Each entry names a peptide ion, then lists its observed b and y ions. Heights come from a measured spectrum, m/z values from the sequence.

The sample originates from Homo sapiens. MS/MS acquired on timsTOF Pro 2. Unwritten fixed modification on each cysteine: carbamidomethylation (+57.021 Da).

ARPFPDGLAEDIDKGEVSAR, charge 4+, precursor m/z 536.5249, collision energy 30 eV
246.156  8 y2+; 333.188  34 y3+
371.188  68 b7++; 373.711  40 y7++
431.225  67 y8++; 432.257  69 y4+
463.248  41 b9++; 472.267  56 b4+
487.767  18 y9++; 545.280  98 y10++
561.299  30 y5+; 609.802  21 y11++
618.321  100 y6+; 645.320  37 y12++
684.346  75 b6+; 741.368  41 b7+
746.416  46 y7+; 854.452  8 b8+
861.442  49 y8+; 925.489  7 b9+
958.473  26 y18++; 974.527  16 y9+
1089.553  20 y10+; 1169.559  19 b11+

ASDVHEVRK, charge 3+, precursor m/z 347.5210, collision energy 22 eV
303.214  21 y2+; 334.696  79 y5++
402.282  71 y3+; 485.259  100 y8++
531.325  71 y4+; 668.384  83 y5+
767.452  38 y6+

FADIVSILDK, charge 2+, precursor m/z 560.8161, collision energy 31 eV
219.113  30 b2+; 262.140  63 y2+
334.140  78 b3+; 375.224  63 y3+
447.224  14 b4+; 488.308  40 y4+
575.340  50 y5+; 674.408  100 y6+
787.492  22 y7+; 902.519  24 y8+
973.556  18 y9+